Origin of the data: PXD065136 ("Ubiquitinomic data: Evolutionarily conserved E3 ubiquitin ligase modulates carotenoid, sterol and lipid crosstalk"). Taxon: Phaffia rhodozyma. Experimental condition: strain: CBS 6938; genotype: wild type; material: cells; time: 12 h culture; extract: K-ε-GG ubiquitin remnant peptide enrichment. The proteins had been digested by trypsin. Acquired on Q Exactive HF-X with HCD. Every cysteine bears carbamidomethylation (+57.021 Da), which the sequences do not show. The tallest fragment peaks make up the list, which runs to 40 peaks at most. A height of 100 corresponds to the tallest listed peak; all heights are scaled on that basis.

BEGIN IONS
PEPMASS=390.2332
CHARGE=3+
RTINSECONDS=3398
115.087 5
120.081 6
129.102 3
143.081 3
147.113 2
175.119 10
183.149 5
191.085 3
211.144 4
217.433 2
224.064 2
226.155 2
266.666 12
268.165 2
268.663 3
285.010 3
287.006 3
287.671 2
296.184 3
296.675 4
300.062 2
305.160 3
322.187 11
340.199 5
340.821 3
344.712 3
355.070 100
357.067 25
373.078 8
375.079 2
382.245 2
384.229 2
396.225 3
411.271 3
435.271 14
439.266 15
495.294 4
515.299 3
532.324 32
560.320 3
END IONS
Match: PK(+114.04)VPTPLFR (prob. 99%)
PTMs: a diglycine remnant of ubiquitin on K2 | Chemical formula: C55H89N15O13 | Matched intensity: 36% | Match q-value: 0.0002 | Source protein: NADH-ubiquinone reductase complex 1 MLRQ subunit (A0A0F7SXT2) | Residues: 2-10 | Species: Phaffia rhodozyma | Precursor neutral mass: 1167.678 Da
Peak identities:
- imm F, 120.081
- y1, 175.119
- y4 2+, 266.666
- b4 2+, 268.663
- y2-NH3, 305.160
- y2, 322.187
- b2, 340.199
- precursor-H2O 3+, 384.229
- a3, 411.271
- y3, 435.271
- b3, 439.266
- y4-NH3, 515.299
- y4, 532.324